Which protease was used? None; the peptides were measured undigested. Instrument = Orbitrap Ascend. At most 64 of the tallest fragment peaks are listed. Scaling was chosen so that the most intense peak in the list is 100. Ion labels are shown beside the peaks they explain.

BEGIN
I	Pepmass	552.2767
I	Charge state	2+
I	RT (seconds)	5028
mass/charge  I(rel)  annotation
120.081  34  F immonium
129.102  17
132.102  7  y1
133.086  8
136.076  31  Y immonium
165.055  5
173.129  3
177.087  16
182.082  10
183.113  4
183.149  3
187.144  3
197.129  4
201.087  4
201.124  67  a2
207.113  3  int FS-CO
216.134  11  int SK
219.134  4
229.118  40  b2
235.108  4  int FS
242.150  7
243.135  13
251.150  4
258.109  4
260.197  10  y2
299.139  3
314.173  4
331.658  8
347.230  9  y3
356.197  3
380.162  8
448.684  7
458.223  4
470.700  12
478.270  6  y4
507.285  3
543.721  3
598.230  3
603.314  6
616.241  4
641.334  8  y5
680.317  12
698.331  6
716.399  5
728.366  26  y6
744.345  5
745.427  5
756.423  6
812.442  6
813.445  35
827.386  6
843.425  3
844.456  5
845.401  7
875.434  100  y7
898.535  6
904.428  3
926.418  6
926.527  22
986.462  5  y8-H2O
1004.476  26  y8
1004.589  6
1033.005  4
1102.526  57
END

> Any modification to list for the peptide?
Nope.

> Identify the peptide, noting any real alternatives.
- VEFSYMSKI 99%

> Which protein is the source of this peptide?
Tudor domain-containing protein 3 (TDRD3, Q9H7E2), residues 16 to 24.

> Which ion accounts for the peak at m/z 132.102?
Ion y1 is the peak at m/z 132.102: the last residue (I), charge 1+.

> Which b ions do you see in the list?
b2.

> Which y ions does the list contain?
y1, y2, y3, y4, y5, y6, y7 and y8.